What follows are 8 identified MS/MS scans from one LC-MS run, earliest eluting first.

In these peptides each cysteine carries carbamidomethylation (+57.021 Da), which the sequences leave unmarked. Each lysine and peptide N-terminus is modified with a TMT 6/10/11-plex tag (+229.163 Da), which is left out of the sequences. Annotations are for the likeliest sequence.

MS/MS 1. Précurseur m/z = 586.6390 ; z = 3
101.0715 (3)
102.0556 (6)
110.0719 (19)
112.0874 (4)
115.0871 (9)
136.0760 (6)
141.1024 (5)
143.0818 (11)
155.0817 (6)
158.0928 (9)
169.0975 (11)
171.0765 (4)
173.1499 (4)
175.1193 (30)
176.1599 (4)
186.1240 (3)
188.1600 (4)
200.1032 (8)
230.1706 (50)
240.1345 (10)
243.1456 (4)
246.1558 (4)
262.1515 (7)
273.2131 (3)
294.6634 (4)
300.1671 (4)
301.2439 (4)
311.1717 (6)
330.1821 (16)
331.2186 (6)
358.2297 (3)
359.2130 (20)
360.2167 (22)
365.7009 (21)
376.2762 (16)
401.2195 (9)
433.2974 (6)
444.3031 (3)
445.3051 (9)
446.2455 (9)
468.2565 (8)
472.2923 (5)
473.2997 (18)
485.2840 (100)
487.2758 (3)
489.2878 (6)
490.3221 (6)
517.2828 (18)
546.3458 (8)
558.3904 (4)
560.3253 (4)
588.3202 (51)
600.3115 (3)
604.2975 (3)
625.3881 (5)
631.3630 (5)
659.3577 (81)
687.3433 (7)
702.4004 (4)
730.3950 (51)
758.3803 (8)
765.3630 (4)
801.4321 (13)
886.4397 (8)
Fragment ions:
y1 +R	175.1193
y2 +A	246.1558
y5 +PAA	485.2840
y5^2+	243.1456
y6 +D	600.3115
y7 +S	687.3433
y8 +A	758.3803
y10 +GA	886.4397
b2 +SE	446.2455
b3 +A	517.2828
b4 +A	588.3202
b5 +A	659.3577
b6 +A	730.3950
b7 +A	801.4321
y1-17	158.0928
y3-17	300.1671
y5-17	468.2565
a3	489.2878
a4	560.3253
a5	631.3630
a6	702.4004
int AA-28	115.0871
int PA-28	141.1024
int AA	143.0818
int PA	169.0975
int AAG	200.1032
int PAA	240.1345
int PAAA	311.1717
imm E	102.0556
imm R-17	112.0874
intact tag	230.1706
Candidate: SEAAAAAAGAASDPAAAR (very high, 99%)
Modified residues: only the fixed ones
Formula: C69[13C]4H121N22[15N]O27
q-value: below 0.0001
Protein: N-alpha-acetyltransferase 30 (Naa30, Q8CES0)
Observed mass: 1756.895 Da

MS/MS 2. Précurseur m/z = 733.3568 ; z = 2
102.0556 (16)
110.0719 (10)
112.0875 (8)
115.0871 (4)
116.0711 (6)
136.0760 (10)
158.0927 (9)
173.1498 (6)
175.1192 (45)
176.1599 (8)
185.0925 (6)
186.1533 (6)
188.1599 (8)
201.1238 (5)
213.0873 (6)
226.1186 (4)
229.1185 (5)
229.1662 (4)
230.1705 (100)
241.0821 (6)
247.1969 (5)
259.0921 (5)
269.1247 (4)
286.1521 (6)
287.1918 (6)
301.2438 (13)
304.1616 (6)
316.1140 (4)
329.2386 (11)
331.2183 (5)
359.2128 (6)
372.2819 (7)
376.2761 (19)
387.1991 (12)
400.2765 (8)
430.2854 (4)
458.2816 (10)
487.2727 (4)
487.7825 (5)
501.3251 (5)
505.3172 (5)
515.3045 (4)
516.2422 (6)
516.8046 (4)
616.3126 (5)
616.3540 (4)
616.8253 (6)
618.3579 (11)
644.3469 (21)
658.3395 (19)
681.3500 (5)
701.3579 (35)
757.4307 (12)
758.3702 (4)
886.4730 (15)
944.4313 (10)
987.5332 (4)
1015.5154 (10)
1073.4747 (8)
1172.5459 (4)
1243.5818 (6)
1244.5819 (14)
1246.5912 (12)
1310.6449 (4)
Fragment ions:
y1 +R	175.1192
y2 +E	304.1616
b1 +V	329.2386
b2 +E	458.2816
b3 +G	515.3045
b4 +E	644.3469
b5 +L	757.4307
b6 +E	886.4730
b7 +E	1015.5154
y1-17	158.0927
y2-18	286.1521
y3-64	387.1991
y4-64	516.2422
y6-64	758.3702
y8-64	944.4313
y9-64	1073.4747
a1	301.2438
a2	430.2854
a4	616.3540
precursor-64^2+	701.3579
int EGE	316.1140
imm E	102.0556
imm R-17	112.0875
intact tag	230.1705
Candidate: VEGELEEM[Oxidation]ER (very high, 99%)
Modified residues: oxidation on M8
Formula: C57[13C]4H101N14[15N]O24S
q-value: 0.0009
Protein: Myosin-10 (Myh10, Q61879)
Observed mass: 1464.699 Da

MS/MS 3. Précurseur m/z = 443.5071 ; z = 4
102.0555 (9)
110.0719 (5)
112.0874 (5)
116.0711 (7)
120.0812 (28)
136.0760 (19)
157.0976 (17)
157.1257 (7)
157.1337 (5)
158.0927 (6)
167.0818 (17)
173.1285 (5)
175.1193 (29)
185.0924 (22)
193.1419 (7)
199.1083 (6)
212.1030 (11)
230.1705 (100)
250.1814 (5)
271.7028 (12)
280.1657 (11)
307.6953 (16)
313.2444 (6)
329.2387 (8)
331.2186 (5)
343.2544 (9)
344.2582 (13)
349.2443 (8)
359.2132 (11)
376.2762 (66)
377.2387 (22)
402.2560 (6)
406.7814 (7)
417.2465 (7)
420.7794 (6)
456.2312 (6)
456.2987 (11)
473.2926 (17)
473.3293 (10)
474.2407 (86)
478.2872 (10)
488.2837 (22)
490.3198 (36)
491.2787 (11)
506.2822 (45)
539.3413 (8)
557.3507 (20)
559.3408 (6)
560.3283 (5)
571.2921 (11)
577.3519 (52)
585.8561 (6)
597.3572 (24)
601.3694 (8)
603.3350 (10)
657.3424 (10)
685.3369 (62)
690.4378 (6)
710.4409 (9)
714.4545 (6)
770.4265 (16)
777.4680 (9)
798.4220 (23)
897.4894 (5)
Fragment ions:
y1 +K	376.2762
y2 +N	490.3198
y3 +S	577.3519
y4 +I	690.4378
y5 +S	777.4680
b1 +E	359.2132
b2 +D	474.2407
b3 +P	571.2921
b4 +N	685.3369
b5 +L	798.4220
b6 +V	897.4894
y2-17	473.2926
y3-18	559.3408
y3-17	560.3283
b2-18	456.2312
a1	331.2186
a4	657.3424
a5	770.4265
imm E	102.0555
intact tag	230.1705
Candidate: EDPNLVPSISNK (very high, 99%)
Modified residues: only the fixed ones
Formula: C72[13C]8H133N17[15N]2O25
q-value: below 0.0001
Observed mass: 1769.999 Da

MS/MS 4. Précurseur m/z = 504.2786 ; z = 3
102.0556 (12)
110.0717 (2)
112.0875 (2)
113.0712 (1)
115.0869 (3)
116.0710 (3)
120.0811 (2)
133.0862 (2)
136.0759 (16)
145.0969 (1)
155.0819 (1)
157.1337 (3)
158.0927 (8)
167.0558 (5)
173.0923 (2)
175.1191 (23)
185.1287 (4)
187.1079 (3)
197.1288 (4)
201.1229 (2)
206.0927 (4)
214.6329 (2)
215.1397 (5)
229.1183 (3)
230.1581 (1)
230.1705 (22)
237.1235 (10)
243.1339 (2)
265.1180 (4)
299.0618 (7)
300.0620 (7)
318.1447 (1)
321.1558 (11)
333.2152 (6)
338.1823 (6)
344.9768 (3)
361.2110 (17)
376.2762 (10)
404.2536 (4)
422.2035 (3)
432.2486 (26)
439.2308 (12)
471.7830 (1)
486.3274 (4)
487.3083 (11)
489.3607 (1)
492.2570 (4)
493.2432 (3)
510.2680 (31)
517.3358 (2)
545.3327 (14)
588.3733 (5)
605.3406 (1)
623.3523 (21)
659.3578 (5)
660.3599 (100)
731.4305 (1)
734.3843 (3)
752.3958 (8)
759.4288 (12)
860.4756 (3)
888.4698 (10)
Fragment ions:
y1 +R	175.1191
y2 +Y	338.1823
y3 +T	439.2308
y4 +A	510.2680
y5 +I	623.3523
y6 +E	752.3958
b1 +M	361.2110
b2 +A	432.2486
b3 +L	545.3327
b4 +D	660.3599
b5 +V	759.4288
b6 +E	888.4698
y1-17	158.0927
y2-17	321.1558
y3-17	422.2035
y4-18	492.2570
y4-17	493.2432
y5-18	605.3406
y6-18	734.3843
a1	333.2152
a2	404.2536
a3	517.3358
a5	731.4305
a6	860.4756
int AT-28	145.0969
int AT-18	155.0819
int AL-28	157.1337
int AT	173.0923
int AL	185.1287
int LD-28	201.1229
int EI-28	215.1397
int LD	229.1183
int TY-28	237.1235
int EI	243.1339
int TY	265.1180
imm E	102.0556
imm R-17	112.0875
imm Y	136.0759
intact tag	230.1705
Candidate: MALDVEIATYR (very high, 99%)
Modified residues: only the fixed ones
Formula: C64[13C]4H112N15[15N]O20S
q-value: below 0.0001
Protein: Desmin (Des, P31001)
Observed mass: 1509.814 Da

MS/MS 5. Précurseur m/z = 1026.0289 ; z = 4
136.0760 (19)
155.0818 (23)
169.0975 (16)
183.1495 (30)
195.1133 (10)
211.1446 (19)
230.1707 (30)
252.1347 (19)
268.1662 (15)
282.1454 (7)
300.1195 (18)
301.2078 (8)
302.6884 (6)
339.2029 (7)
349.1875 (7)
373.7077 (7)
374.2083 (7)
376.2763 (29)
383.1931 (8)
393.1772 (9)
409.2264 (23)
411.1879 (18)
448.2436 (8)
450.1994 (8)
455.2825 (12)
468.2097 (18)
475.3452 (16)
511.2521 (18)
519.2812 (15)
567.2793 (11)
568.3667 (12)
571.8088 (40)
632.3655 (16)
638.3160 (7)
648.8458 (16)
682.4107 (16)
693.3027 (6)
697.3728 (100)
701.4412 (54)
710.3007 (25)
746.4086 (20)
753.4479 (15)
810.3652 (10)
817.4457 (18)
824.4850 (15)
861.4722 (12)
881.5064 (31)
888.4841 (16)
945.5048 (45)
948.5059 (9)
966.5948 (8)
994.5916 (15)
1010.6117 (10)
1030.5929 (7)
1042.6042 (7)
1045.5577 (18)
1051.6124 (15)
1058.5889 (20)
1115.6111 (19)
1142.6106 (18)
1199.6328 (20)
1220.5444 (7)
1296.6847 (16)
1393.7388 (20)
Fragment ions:
y1 +K	376.2763
y2 +V	475.3452
y4 +PE	701.4412
y5 +C	861.4722
y6 +S	948.5059
y7 +P	1045.5577
y8 +P	1142.6106
y8^2+	571.8088
y9 +G	1199.6328
y10 +P	1296.6847
y10^2+	648.8458
y11 +P	1393.7388
y11^2+	697.3728
b1 +A	301.2078
b2 +M[Oxidation]	448.2436
b3 +A	519.2812
b4 +I	632.3655
b5 +N	746.4086
b6 +A	817.4457
b7 +A	888.4841
b8 +G	945.5048
b9 +I	1058.5889
b10 +G	1115.6111
b3-64	455.2825
b4-64	568.3667
b5-64	682.4107
b6-64	753.4479
b7-64	824.4850
b8-64	881.5064
b9-64	994.5916
b10-64	1051.6124
a9	1030.5929
int GP	155.0818
int PA	169.0975
int PI-28	183.1495
int PP	195.1133
int PI	211.1446
int GPP	252.1347
int IGP	268.1662
int PPS	282.1454
int PSD	300.1195
int PAVA	339.2029
int PPGP	349.1875
int PIY	374.2083
int DPAV	383.1931
int PPSE	411.1879
int PSDPA	468.2097
int PAVAGD	511.2521
int PSDPAV	567.2793
imm Y	136.0760
intact tag	230.1707
Candidate: AM[Oxidation]AINAAGIGPPSEPSDPAVAGDPIYPPGPPSCPEVK (very high, 99%)
Modified residues: oxidation on M2
Formula: C176[13C]8H288N42[15N]2O57S2
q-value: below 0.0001
Protein: Titin (Ttn, A2ASS6)
Observed mass: 4100.086 Da

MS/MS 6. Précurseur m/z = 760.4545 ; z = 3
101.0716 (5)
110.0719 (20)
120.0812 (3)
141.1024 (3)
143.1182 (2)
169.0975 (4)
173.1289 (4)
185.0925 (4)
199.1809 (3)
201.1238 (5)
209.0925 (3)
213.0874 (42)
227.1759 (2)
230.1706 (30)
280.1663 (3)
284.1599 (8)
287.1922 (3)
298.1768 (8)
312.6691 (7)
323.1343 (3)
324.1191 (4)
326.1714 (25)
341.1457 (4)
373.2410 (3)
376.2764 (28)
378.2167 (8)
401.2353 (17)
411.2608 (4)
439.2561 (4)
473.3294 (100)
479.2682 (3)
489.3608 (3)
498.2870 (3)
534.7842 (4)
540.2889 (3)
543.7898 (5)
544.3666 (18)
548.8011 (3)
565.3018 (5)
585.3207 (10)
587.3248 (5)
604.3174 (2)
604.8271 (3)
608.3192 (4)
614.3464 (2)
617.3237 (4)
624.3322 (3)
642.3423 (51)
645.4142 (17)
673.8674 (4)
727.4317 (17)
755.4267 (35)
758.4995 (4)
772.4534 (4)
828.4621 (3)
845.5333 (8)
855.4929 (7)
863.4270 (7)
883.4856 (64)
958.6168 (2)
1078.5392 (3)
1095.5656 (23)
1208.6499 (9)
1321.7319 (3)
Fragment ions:
y1 +K	376.2764
y2 +P	473.3294
y3 +A	544.3666
y4 +T	645.4142
y5 +L	758.4995
y6 +S	845.5333
y7 +I	958.6168
b1 +G	287.1922
b2 +N	401.2353
b3 +P	498.2870
b4 +S	585.3207
b5 +G	642.3423
b6 +I	755.4267
b7 +Q	883.4856
b9 +PD	1095.5656
b10 +L	1208.6499
b11 +L	1321.7319
b5-18	624.3322
b9-17	1078.5392
a2	373.2410
a5	614.3464
a6	727.4317
a7	855.4929
int AP-28	141.1024
int AP	169.0975
int IS-28	173.1289
int PS	185.0925
int LL-28	199.1809
int IS	201.1238
int PD	213.0874
int LL	227.1759
int PDL	326.1714
int QPD	341.1457
int PDLL	439.2561
imm Q	101.0716
intact tag	230.1706
Candidate: GNPSGIQPDLLISLTAPK (very high, 99%)
Modified residues: only the fixed ones
Formula: C97[13C]8H177N23[15N]2O30
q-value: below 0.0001
Protein: NAD(P)H-hydrate epimerase (Naxe, Q8K4Z3)
Observed mass: 2278.342 Da

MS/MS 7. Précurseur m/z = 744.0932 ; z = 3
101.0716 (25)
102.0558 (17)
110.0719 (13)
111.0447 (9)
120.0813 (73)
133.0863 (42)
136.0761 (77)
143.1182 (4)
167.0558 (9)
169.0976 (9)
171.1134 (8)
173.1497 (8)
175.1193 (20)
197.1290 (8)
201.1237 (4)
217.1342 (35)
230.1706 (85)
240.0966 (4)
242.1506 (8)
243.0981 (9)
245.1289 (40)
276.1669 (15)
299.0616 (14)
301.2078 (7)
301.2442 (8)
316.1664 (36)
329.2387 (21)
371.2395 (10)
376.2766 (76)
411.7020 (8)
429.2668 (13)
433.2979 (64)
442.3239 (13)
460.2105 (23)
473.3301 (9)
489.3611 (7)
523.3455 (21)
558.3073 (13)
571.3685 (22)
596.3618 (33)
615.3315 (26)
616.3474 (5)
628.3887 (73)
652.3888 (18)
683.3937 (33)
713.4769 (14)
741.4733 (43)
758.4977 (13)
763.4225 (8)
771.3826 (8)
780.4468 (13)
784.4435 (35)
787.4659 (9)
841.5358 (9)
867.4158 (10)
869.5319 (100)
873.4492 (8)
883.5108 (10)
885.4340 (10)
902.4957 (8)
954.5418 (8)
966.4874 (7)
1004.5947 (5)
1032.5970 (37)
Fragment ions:
y1 +K	376.2766
y2 +G	433.2979
y3 +Y	596.3618
y4 +S	683.3937
y5 +T	784.4435
y6 +V	883.5108
y7 +A	954.5418
b1 +V	329.2387
b2 +L	442.3239
b3 +E	571.3685
b4 +G	628.3887
b5 +L	741.4733
b6 +Q	869.5319
b7 +Y	1032.5970
a1	301.2442
a5	713.4769
a6	841.5358
a7	1004.5947
int GL-28	143.1182
int GL	171.1134
int VT	201.1237
int PF-28	217.1342
int LQ	242.1506
int PF	245.1289
int PFA	316.1664
imm Q	101.0716
imm E	102.0558
imm F	120.0813
imm Y	136.0761
intact tag	230.1706
Candidate: VLEGLQYPFAVTSYGK (very high, 99%)
Modified residues: only the fixed ones
Formula: C100[13C]8H166N20[15N]2O28
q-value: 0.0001
Protein: Nidogen-1 (Nid1, P10493)
Observed mass: 2229.258 Da

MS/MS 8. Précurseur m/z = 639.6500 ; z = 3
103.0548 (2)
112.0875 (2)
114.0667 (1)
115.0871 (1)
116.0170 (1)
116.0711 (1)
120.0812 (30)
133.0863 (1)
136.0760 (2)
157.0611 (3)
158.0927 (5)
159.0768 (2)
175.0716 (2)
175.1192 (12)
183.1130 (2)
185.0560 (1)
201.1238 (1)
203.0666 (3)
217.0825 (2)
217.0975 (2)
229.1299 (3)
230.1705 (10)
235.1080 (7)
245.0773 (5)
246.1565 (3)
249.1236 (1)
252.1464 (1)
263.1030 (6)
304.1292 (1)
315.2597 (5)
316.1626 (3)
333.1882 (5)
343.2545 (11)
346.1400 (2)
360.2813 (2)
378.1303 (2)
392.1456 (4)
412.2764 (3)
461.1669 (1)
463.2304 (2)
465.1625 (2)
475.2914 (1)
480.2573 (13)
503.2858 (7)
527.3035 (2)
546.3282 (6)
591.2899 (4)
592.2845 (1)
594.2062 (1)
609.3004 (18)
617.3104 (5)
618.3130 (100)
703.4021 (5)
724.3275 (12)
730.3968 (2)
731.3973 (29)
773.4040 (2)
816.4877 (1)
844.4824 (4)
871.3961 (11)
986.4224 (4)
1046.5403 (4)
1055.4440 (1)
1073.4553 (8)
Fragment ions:
y1 +R	175.1192
y2 +A	246.1565
y3 +S	333.1882
y4 +F	480.2573
y5 +E	609.3004
y6 +D	724.3275
y7 +F	871.3961
y8 +D	986.4224
y9 +S	1073.4553
b1 +I	343.2545
b2 +C	503.2858
b3 +D	618.3130
b4 +L	731.3973
b5 +L	844.4824
b7 +SD	1046.5403
y1-17	158.0927
y2-17	229.1299
y3-17	316.1626
y4-17	463.2304
y5-18	591.2899
y9-18	1055.4440
a1	315.2597
a2	475.2914
a4	703.4021
a5	816.4877
int SA	159.0768
int SD-28	175.0716
int LS-18	183.1130
int SD-18	185.0560
int LS	201.1238
int SD	203.0666
int DE-28	217.0825
int FS-18	217.0975
int FS	235.1080
int DE	245.0773
int DF	263.1030
int DFD	378.1303
int FDE	392.1456
int SDFD	465.1625
imm R-17	112.0875
imm F	120.0812
intact tag	230.1705
Candidate: ICDLLSDFDEFSAR (very high, 99%)
Modified residues: only the fixed ones
Formula: C81[13C]4H130N19[15N]O28S
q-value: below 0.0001
Protein: Adenylosuccinate synthetase isozyme 1 (Adss1, P28650)
Observed mass: 1915.928 Da

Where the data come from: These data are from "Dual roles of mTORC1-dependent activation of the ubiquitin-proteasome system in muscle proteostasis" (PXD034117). This one is from Mus musculus. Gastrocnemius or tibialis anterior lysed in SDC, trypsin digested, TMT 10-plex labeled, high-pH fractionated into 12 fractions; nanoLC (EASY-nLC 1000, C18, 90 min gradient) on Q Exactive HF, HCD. Recorded for this sample: material: skeletal muscle. Proteolysis was carried out with trypsin. Mass spectrometer used: Q Exactive HF.